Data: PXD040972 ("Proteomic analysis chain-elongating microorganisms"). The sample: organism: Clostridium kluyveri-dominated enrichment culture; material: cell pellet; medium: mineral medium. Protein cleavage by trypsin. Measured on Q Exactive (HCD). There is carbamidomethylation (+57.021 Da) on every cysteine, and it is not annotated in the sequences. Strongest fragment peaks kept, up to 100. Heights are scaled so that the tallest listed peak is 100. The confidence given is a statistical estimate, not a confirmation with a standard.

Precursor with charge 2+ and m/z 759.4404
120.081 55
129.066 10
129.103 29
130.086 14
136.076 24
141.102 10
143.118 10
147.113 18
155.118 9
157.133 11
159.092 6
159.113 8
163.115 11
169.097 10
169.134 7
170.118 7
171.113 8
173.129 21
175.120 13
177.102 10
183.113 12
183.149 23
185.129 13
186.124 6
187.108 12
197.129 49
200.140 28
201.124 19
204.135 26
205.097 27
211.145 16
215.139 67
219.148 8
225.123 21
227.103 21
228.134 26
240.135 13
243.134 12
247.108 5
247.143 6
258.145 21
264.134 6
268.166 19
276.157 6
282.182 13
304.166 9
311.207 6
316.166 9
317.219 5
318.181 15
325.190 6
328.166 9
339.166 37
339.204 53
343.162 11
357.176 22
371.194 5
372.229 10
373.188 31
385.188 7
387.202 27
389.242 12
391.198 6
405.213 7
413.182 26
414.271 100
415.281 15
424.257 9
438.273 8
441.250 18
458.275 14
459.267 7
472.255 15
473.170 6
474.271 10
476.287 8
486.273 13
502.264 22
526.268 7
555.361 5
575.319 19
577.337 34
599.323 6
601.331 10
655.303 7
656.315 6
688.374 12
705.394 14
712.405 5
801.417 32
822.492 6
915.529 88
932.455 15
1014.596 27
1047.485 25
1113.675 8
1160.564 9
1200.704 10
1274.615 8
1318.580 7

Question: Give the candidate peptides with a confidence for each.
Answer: FGLSVVPIQYPIGK
Confidence in the match: 99%

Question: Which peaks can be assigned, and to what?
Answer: {"y1+": 147.113, "y2+": 204.135, "y3+": 317.219, "y4+": 414.271, "y5+": 577.337, "y6+": 705.394, "y8+": 915.529, "y9+": 1014.596, "y10+": 1113.675, "y11+": 1200.704, "b2+": 205.097, "b3+": 318.181, "b4+": 405.213, "y1-H2O+": 129.103, "y1-NH3+": 130.086, "y2-H2O+": 186.124, "y2-NH3+": 187.108, "y6-NH3+": 688.374, "b4-H2O+": 387.202, "b5-H2O+": 486.273, "a2+": 177.102, "internal GLS-H2O": 240.135, "internal GLS": 258.145, "internal PIG": 268.166, "internal PIQ": 339.204, "internal VPIQ": 438.273, "internal PIQY": 502.264, "internal PIQYP": 599.323, "internal PIQYPI": 712.405, "imm F": 120.081, "imm Y": 136.076}
Apparently also in the isolation window: EINIDMPEWIEK/2 at m/z 758.87, with b2+ 243.134, y2+ 276.157, b3+ 357.176, y3+ 389.242, y4+ 575.319, y6+ 801.417, y7+ 932.455, y8+ 1047.485, y9+ 1160.564, y10+ 1274.615